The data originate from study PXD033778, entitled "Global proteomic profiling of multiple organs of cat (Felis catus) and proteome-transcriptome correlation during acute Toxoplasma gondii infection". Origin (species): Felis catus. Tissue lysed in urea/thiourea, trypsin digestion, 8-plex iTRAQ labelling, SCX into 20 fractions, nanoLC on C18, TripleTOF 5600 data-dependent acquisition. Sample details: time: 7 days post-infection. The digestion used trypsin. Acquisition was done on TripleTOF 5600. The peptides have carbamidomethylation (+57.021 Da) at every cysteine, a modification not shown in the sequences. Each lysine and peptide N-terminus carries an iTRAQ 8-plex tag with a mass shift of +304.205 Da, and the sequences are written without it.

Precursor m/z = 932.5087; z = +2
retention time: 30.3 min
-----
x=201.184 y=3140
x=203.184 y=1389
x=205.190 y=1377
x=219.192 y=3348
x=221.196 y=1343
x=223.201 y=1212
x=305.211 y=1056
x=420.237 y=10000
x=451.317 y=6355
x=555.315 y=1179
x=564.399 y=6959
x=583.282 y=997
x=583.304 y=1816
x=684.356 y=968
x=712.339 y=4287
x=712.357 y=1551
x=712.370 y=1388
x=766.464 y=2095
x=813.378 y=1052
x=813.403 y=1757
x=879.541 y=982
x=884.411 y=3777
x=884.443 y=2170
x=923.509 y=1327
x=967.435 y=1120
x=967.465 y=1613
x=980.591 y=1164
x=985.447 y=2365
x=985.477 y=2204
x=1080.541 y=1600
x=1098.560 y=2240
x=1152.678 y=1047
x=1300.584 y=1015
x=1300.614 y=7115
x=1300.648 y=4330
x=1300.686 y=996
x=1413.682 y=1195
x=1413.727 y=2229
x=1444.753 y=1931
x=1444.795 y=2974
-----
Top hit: DYETATLSDIK, 99%
Modifications: only the fixed ones | Chemical formula: C68[13C]14H134N18[15N]2O28 | Precursor error: -3.1 ppm | Share of listed intensity explained: 65% | Backbone bonds with an ion: 9 of 10 | Residues whose order the peaks leave open: S8-D9
Labelled peaks:
305.211 tag ion
420.237 b1
451.317 y1
555.315 a2
564.399 y2
583.304 b2
684.356 a3
712.339 b3
766.464 y4
813.403 b4
879.541 y5
884.443 b5
923.509 p-18^2+
967.465 b6-18
980.591 y6
985.477 b6
1080.541 b7-18
1098.560 b7
1152.678 y8
1300.614 b9
1413.727 b10
1444.795 y10